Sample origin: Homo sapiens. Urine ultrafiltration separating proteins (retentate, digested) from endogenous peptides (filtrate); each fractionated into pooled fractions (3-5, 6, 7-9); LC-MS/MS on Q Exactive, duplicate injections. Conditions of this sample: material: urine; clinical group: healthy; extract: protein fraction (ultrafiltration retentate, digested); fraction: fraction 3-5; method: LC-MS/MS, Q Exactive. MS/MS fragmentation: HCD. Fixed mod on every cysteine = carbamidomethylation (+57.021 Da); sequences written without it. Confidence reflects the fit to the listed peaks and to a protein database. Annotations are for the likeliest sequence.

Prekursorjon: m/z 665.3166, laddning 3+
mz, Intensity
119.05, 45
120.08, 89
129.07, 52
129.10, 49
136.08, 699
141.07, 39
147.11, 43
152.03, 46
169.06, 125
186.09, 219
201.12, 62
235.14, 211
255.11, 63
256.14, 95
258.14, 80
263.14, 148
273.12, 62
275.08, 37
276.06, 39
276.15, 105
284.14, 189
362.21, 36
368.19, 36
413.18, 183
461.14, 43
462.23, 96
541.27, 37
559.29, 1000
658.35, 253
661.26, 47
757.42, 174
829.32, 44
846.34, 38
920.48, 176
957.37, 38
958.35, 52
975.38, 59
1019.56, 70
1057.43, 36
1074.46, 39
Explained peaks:
129.10  y1-H2O
136.08  immonium Y
147.11  y1
169.06  b2-NH3
186.09  b2
201.12  int(SL)
235.14  int(VY-CO)
255.11  b3-H2O
256.14  int(PW-CO)
258.14  y2-H2O
263.14  int(VY)
273.12  b3
275.08  int(CN)
276.06  int(DC)
276.15  y2
284.14  int(PW)
362.21  int(VYV)
368.19  b4-H2O
413.18  int(PWE)
461.14  int(DCNA)
462.23  y3
541.27  y4-H2O
559.29  y4
658.35  y5
661.26  b6
757.42  y6
829.32  b8-NH3
846.34  b8
920.48  y7
957.37  b9-H2O
958.35  b9-NH3
975.38  b9
1019.56  y8
1057.43  b10-NH3
1074.46  b10
Leading candidate: GQSLDCNAEVYVVPWEK
Confidence in the match: very strong, 99%
Mods: only the fixed ones | Calculated monoisotopic mass: 1992.9251 Da | Precursor error: +1.4 ppm | Matched intensity: 94% | Backbone bonds with an ion: 12 of 16 | Observed mass: 1992.928 Da | Residues the ladder does not order: G1-Q2, L4-C6, N7-A8